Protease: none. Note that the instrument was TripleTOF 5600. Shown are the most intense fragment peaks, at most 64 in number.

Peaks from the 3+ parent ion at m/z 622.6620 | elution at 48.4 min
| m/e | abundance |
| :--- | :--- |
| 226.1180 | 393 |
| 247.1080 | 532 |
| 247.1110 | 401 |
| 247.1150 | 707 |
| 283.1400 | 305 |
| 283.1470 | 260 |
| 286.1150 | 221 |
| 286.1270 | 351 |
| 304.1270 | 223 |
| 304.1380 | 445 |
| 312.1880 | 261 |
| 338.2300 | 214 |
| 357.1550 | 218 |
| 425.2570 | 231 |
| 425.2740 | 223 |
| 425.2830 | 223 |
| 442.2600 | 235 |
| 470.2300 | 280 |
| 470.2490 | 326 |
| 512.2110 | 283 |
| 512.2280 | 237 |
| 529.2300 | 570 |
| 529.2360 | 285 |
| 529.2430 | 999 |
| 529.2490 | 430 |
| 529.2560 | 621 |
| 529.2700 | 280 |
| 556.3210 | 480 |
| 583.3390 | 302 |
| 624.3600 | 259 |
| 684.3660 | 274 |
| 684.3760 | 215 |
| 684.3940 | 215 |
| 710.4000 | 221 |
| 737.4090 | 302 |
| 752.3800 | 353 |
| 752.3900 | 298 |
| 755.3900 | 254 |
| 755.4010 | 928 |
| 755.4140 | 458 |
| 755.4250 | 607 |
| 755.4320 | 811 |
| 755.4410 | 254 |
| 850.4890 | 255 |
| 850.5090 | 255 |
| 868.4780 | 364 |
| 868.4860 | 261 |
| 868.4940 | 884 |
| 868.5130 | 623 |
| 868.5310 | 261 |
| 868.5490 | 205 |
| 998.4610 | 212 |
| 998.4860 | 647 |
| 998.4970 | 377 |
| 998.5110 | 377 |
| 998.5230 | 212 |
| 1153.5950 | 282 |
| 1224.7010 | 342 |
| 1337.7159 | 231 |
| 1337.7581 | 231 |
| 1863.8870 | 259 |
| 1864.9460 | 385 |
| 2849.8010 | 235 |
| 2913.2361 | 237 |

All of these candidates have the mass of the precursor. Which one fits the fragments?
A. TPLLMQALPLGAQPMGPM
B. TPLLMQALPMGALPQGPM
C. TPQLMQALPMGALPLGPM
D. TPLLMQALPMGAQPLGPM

B = TPLLMQALPMGALPQGPM. How many b and y ions match? 9 for A, 12 for B, 3 for C and 10 for D.

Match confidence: very strong, 99%
Fragment ions:
247.11 y2 +PM
304.14 y3 +G
529.24 y5 +PQ
998.49 y10
312.19 b3 +TPL
425.27 b4 +L
556.32 b5 +M
684.38 b6 +Q
755.41 b7 +A
868.49 b8 +L
1153.60 b11 +PMG
1337.72 b13 +AL
286.13 y3-H2O
512.21 y5-NH3
737.41 b7-H2O
850.49 b8-H2O
283.14 internal PQG
357.16 internal PMGA
470.25 internal PMGAL